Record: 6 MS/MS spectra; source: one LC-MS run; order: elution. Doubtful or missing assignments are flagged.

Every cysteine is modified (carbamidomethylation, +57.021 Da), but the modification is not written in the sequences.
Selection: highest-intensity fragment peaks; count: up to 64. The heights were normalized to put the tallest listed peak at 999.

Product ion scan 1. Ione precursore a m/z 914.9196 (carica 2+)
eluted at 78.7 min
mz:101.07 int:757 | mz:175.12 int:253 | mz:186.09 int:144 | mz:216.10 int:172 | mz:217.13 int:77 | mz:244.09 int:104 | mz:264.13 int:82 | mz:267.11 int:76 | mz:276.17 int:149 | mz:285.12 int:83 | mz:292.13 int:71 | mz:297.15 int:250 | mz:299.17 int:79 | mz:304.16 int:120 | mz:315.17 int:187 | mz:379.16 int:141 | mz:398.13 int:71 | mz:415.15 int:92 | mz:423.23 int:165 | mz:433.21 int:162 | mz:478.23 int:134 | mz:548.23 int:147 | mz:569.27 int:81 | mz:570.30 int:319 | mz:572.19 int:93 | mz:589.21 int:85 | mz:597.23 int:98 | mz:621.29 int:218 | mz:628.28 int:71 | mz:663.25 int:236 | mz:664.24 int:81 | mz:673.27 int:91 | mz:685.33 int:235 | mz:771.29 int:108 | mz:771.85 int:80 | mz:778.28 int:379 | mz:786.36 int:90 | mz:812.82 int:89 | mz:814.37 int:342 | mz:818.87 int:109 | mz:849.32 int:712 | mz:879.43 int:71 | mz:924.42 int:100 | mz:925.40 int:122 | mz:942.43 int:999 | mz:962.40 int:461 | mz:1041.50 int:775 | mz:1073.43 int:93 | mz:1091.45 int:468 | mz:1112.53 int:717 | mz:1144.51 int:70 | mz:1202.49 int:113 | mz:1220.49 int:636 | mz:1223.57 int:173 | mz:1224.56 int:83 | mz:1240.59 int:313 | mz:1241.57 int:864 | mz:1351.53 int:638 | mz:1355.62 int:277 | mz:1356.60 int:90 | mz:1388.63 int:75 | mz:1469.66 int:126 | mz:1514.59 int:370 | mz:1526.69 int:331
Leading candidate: SSQGNDQAVQEDFFTR, fairly high
Chemical formula: C76H113N23O30
Error: +12.2 ppm
Matched intensity: 45%
Bonds covered: 13 of 15
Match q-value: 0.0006
Peak identities:
mz:101.07 int:757 [imm(Q)] | mz:175.12 int:253 [y1] | mz:186.09 int:144 [?] | mz:216.10 int:172 [?] | mz:217.13 int:77 [?] | mz:244.09 int:104 [?] | mz:264.13 int:82 [?] | mz:267.11 int:76 [?] | mz:276.17 int:149 [y2] | mz:285.12 int:83 [b3-H2O] | mz:292.13 int:71 [?] | mz:297.15 int:250 [?] | mz:299.17 int:79 [int. QAV] | mz:304.16 int:120 [?] | mz:315.17 int:187 [?] | mz:379.16 int:141 [?] | mz:398.13 int:71 [?] | mz:415.15 int:92 [int. QGND] | mz:423.23 int:165 [y3] | mz:433.21 int:162 [?] | mz:478.23 int:134 [?] | mz:548.23 int:147 [?] | mz:569.27 int:81 [?] | mz:570.30 int:319 [y4] | mz:572.19 int:93 [b6-NH3] | mz:589.21 int:85 [?] | mz:597.23 int:98 [?] | mz:621.29 int:218 [?] | mz:628.28 int:71 [?] | mz:663.25 int:236 [?] | mz:664.24 int:81 [?] | mz:673.27 int:91 [?] | mz:685.33 int:235 [y5] | mz:771.29 int:108 [b8-NH3] | mz:771.85 int:80 [?] | mz:778.28 int:379 [?] | mz:786.36 int:90 [?] | mz:812.82 int:89 [?] | mz:814.37 int:342 [y6] | mz:818.87 int:109 [y14-H2O++] | mz:849.32 int:712 [?] | mz:879.43 int:71 [?] | mz:924.42 int:100 [y7-H2O] | mz:925.40 int:122 [y7-NH3] | mz:942.43 int:999 [y7] | mz:962.40 int:461 [?] | mz:1041.50 int:775 [y8] | mz:1073.43 int:93 [?] | mz:1091.45 int:468 [?] | mz:1112.53 int:717 [y9] | mz:1144.51 int:70 [?] | mz:1202.49 int:113 [?] | mz:1220.49 int:636 [?] | mz:1223.57 int:173 [y10-NH3] | mz:1224.56 int:83 [?] | mz:1240.59 int:313 [y10] | mz:1241.57 int:864 [?] | mz:1351.53 int:638 [?] | mz:1355.62 int:277 [y11] | mz:1356.60 int:90 [?] | mz:1388.63 int:75 [?] | mz:1469.66 int:126 [y12] | mz:1514.59 int:370 [?] | mz:1526.69 int:331 [y13]

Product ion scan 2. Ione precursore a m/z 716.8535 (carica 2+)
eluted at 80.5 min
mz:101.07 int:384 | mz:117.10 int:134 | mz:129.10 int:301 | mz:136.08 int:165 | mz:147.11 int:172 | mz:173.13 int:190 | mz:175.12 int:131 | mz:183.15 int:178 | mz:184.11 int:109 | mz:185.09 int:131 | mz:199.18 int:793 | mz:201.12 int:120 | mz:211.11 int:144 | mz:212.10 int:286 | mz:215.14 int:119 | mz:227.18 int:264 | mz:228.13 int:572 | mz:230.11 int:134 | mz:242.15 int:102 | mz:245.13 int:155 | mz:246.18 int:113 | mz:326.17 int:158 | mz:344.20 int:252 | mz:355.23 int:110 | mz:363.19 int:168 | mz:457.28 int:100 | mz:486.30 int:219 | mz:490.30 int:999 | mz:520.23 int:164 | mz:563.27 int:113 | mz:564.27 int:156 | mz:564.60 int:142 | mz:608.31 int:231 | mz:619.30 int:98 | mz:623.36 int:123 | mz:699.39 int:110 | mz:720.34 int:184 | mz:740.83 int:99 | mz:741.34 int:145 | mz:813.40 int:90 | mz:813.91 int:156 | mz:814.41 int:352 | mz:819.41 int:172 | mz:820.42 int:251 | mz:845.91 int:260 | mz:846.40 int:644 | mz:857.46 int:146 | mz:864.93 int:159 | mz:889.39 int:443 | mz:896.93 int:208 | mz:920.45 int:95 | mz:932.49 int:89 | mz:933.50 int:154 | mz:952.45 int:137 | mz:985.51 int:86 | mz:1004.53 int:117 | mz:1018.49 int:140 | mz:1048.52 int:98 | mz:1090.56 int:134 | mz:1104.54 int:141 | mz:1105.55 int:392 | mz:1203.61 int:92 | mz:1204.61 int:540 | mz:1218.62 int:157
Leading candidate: DTPNFSFHPTIR with an M+1 precursor, fairly high
Chemical formula: C65H94N18O19
Matched intensity: 7%
Bonds covered: 6 of 11
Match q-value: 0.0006
Peak identities:
mz:101.07 int:384 [?] | mz:117.10 int:134 [?] | mz:129.10 int:301 [?] | mz:136.08 int:165 [?] | mz:147.11 int:172 [?] | mz:173.13 int:190 [?] | mz:175.12 int:131 [y1] | mz:183.15 int:178 [?] | mz:184.11 int:109 [?] | mz:185.09 int:131 [?] | mz:199.18 int:793 [?] | mz:201.12 int:120 [?] | mz:211.11 int:144 [?] | mz:212.10 int:286 [?] | mz:215.14 int:119 [?] | mz:227.18 int:264 [?] | mz:228.13 int:572 [?] | mz:230.11 int:134 [?] | mz:242.15 int:102 [?] | mz:245.13 int:155 [?] | mz:246.18 int:113 [?] | mz:326.17 int:158 [?] | mz:344.20 int:252 [?] | mz:355.23 int:110 [?] | mz:363.19 int:168 [?] | mz:457.28 int:100 [?] | mz:486.30 int:219 [y4] | mz:490.30 int:999 [?] | mz:520.23 int:164 [?] | mz:563.27 int:113 [?] | mz:564.27 int:156 [?] | mz:564.60 int:142 [?] | mz:608.31 int:231 [y10++] | mz:619.30 int:98 [?] | mz:623.36 int:123 [y5] | mz:699.39 int:110 [?] | mz:720.34 int:184 [?] | mz:740.83 int:99 [?] | mz:741.34 int:145 [?] | mz:813.40 int:90 [?] | mz:813.91 int:156 [?] | mz:814.41 int:352 [?] | mz:819.41 int:172 [?] | mz:820.42 int:251 [?] | mz:845.91 int:260 [?] | mz:846.40 int:644 [?] | mz:857.46 int:146 [y7] | mz:864.93 int:159 [?] | mz:889.39 int:443 [?] | mz:896.93 int:208 [?] | mz:920.45 int:95 [?] | mz:932.49 int:89 [?] | mz:933.50 int:154 [?] | mz:952.45 int:137 [?] | mz:985.51 int:86 [?] | mz:1004.53 int:117 [y8] | mz:1018.49 int:140 [?] | mz:1048.52 int:98 [?] | mz:1090.56 int:134 [?] | mz:1104.54 int:141 [?] | mz:1105.55 int:392 [?] | mz:1203.61 int:92 [?] | mz:1204.61 int:540 [?] | mz:1218.62 int:157 [?]

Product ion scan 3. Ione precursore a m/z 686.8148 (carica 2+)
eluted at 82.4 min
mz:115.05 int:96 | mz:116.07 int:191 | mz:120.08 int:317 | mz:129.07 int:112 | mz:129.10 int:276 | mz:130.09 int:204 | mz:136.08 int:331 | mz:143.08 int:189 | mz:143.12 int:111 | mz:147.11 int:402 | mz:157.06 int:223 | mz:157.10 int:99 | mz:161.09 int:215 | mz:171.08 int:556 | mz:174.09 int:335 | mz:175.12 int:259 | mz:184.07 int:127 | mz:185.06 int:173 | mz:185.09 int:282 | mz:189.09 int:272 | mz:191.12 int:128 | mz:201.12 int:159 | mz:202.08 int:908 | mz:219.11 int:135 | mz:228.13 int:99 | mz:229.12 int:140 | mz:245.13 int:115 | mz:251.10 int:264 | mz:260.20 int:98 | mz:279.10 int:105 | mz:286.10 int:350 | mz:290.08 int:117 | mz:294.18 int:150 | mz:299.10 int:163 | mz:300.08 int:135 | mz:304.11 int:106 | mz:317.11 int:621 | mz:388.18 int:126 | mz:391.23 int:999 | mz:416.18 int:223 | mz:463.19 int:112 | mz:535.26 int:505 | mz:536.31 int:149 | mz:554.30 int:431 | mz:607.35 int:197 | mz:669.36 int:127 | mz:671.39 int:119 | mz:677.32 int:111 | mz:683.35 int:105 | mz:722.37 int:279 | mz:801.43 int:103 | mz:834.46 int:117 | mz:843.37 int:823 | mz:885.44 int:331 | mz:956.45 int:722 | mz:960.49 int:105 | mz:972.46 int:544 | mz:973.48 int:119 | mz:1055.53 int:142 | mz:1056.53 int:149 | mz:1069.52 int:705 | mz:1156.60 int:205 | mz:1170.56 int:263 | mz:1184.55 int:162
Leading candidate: STDPSYDAFLEK, high
Chemical formula: C61H89N13O23
Error: -3.2 ppm
Matched intensity: 36%
Bonds covered: 8 of 11
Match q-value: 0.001
Peak identities:
mz:115.05 int:96 [?] | mz:116.07 int:191 [?] | mz:120.08 int:317 [imm(F)] | mz:129.07 int:112 [?] | mz:129.10 int:276 [y1-H2O] | mz:130.09 int:204 [y1-NH3] | mz:136.08 int:331 [imm(Y)] | mz:143.08 int:189 [?] | mz:143.12 int:111 [?] | mz:147.11 int:402 [y1] | mz:157.06 int:223 [?] | mz:157.10 int:99 [?] | mz:161.09 int:215 [a2] | mz:171.08 int:556 [b2-H2O] | mz:174.09 int:335 [?] | mz:175.12 int:259 [?] | mz:184.07 int:127 [?] | mz:185.06 int:173 [?] | mz:185.09 int:282 [?] | mz:189.09 int:272 [b2] | mz:191.12 int:128 [?] | mz:201.12 int:159 [?] | mz:202.08 int:908 [?] | mz:219.11 int:135 [?] | mz:228.13 int:99 [?] | mz:229.12 int:140 [?] | mz:245.13 int:115 [?] | mz:251.10 int:264 [?] | mz:260.20 int:98 [?] | mz:279.10 int:105 [?] | mz:286.10 int:350 [b3-H2O] | mz:290.08 int:117 [?] | mz:294.18 int:150 [?] | mz:299.10 int:163 [?] | mz:300.08 int:135 [?] | mz:304.11 int:106 [b3] | mz:317.11 int:621 [?] | mz:388.18 int:126 [?] | mz:391.23 int:999 [?] | mz:416.18 int:223 [?] | mz:463.19 int:112 [int. DPSY] | mz:535.26 int:505 [y9++] | mz:536.31 int:149 [y4] | mz:554.30 int:431 [?] | mz:607.35 int:197 [y5] | mz:669.36 int:127 [?] | mz:671.39 int:119 [?] | mz:677.32 int:111 [?] | mz:683.35 int:105 [?] | mz:722.37 int:279 [y6] | mz:801.43 int:103 [?] | mz:834.46 int:117 [?] | mz:843.37 int:823 [?] | mz:885.44 int:331 [y7] | mz:956.45 int:722 [?] | mz:960.49 int:105 [?] | mz:972.46 int:544 [y8] | mz:973.48 int:119 [?] | mz:1055.53 int:142 [?] | mz:1056.53 int:149 [?] | mz:1069.52 int:705 [y9] | mz:1156.60 int:205 [?] | mz:1170.56 int:263 [?] | mz:1184.55 int:162 [y10]

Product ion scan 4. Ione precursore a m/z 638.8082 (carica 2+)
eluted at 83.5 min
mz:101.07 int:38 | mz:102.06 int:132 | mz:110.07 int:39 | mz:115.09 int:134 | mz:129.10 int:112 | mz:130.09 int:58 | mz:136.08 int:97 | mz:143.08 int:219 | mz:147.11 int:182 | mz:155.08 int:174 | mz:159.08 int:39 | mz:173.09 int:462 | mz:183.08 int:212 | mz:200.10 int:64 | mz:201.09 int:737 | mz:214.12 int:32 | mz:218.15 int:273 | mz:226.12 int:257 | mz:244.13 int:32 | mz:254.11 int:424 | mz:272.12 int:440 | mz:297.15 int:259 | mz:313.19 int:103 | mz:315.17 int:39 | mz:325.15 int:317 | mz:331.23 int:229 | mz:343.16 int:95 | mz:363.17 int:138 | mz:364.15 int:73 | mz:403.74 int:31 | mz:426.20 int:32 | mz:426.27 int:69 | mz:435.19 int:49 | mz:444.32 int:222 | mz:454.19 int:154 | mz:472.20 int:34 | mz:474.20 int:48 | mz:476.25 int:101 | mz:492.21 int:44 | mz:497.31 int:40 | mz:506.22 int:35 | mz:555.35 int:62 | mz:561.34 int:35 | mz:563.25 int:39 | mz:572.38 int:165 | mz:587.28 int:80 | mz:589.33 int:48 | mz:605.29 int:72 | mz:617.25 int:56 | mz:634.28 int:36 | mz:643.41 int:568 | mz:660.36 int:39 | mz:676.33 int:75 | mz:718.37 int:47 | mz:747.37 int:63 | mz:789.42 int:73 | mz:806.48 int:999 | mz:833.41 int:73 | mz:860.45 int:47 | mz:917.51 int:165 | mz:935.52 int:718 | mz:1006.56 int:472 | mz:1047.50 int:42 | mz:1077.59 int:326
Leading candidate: no confident match

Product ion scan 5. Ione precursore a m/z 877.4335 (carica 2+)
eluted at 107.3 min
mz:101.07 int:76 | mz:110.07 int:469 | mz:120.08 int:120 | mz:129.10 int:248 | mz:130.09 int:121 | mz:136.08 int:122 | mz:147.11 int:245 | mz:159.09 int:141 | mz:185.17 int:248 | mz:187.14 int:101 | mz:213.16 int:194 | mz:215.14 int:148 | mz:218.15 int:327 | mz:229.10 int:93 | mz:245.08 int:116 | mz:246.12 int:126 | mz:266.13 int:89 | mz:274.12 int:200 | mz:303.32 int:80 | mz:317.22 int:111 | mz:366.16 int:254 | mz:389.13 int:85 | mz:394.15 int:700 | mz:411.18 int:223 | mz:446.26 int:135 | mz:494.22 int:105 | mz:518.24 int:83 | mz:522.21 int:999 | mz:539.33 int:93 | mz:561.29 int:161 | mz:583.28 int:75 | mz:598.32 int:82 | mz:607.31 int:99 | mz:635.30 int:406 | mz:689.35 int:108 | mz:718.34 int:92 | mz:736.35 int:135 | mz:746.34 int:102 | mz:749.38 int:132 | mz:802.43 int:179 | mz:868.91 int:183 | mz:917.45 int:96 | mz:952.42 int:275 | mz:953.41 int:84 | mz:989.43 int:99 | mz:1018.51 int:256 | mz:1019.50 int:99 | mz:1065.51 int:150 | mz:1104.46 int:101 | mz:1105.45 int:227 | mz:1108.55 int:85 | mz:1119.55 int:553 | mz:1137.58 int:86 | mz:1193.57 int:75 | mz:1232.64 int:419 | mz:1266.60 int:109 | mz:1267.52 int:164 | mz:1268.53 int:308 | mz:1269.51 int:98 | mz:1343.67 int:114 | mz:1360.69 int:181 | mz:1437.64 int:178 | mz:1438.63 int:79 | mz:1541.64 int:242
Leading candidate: no peptide assigned

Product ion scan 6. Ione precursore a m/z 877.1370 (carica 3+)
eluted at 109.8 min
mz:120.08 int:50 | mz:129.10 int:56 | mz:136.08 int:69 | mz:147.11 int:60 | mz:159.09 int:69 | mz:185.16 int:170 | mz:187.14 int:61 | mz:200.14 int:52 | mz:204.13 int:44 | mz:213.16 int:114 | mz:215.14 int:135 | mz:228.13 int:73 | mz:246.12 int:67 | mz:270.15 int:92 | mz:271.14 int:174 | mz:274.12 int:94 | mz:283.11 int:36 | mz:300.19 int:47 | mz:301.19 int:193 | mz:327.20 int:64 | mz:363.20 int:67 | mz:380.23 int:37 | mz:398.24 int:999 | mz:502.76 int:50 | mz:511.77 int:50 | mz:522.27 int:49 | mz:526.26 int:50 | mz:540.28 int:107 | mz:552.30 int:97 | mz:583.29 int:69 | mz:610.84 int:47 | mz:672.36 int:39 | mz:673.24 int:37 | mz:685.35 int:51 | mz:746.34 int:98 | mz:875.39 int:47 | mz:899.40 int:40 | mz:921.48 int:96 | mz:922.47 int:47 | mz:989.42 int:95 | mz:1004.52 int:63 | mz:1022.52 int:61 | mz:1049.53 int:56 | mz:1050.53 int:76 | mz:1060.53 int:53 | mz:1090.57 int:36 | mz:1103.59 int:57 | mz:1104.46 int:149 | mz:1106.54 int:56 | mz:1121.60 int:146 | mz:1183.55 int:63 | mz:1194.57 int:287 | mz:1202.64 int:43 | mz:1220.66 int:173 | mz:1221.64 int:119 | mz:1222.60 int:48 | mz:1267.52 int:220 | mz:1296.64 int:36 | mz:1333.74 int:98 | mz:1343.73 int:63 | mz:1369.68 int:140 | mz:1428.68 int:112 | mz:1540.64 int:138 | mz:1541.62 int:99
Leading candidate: PGTVGQPQGVTVVILDDNDNVLPPGK, fairly high
Chemical formula: C115H189N31O39
Error: +5.0 ppm
Matched intensity: 46%
Bonds covered: 10 of 25
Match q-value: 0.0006
Peak identities:
mz:120.08 int:50 [?] | mz:129.10 int:56 [y1-H2O] | mz:136.08 int:69 [?] | mz:147.11 int:60 [y1] | mz:159.09 int:69 [?] | mz:185.16 int:170 [int. VI-CO] | mz:187.14 int:61 [?] | mz:200.14 int:52 [?] | mz:204.13 int:44 [y2] | mz:213.16 int:114 [int. VI] | mz:215.14 int:135 [?] | mz:228.13 int:73 [a3] | mz:246.12 int:67 [?] | mz:270.15 int:92 [?] | mz:271.14 int:174 [?] | mz:274.12 int:94 [?] | mz:283.11 int:36 [?] | mz:300.19 int:47 [int. VTV] | mz:301.19 int:193 [y3] | mz:327.20 int:64 [int. NVL] | mz:363.20 int:67 [?] | mz:380.23 int:37 [y4-H2O] | mz:398.24 int:999 [y4] | mz:502.76 int:50 [?] | mz:511.77 int:50 [?] | mz:522.27 int:49 [b6-H2O] | mz:526.26 int:50 [y10-NH3++] | mz:540.28 int:107 [b6] | mz:552.30 int:97 [?] | mz:583.29 int:69 [?] | mz:610.84 int:47 [?] | mz:672.36 int:39 [?] | mz:673.24 int:37 [?] | mz:685.35 int:51 [?] | mz:746.34 int:98 [?] | mz:875.39 int:47 [?] | mz:899.40 int:40 [?] | mz:921.48 int:96 [b10] | mz:922.47 int:47 [?] | mz:989.42 int:95 [?] | mz:1004.52 int:63 [b11-H2O] | mz:1022.52 int:61 [b11] | mz:1049.53 int:56 [?] | mz:1050.53 int:76 [y10-H2O] | mz:1060.53 int:53 [?] | mz:1090.57 int:36 [?] | mz:1103.59 int:57 [b12-H2O] | mz:1104.46 int:149 [?] | mz:1106.54 int:56 [?] | mz:1121.60 int:146 [b12] | mz:1183.55 int:63 [?] | mz:1194.57 int:287 [?] | mz:1202.64 int:43 [?] | mz:1220.66 int:173 [b13] | mz:1221.64 int:119 [?] | mz:1222.60 int:48 [?] | mz:1267.52 int:220 [?] | mz:1296.64 int:36 [y12] | mz:1333.74 int:98 [b14] | mz:1343.73 int:63 [?] | mz:1369.68 int:140 [?] | mz:1428.68 int:112 [?] | mz:1540.64 int:138 [?] | mz:1541.62 int:99 [?]

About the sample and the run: Cleavage enzyme: trypsin. These are HCD spectra.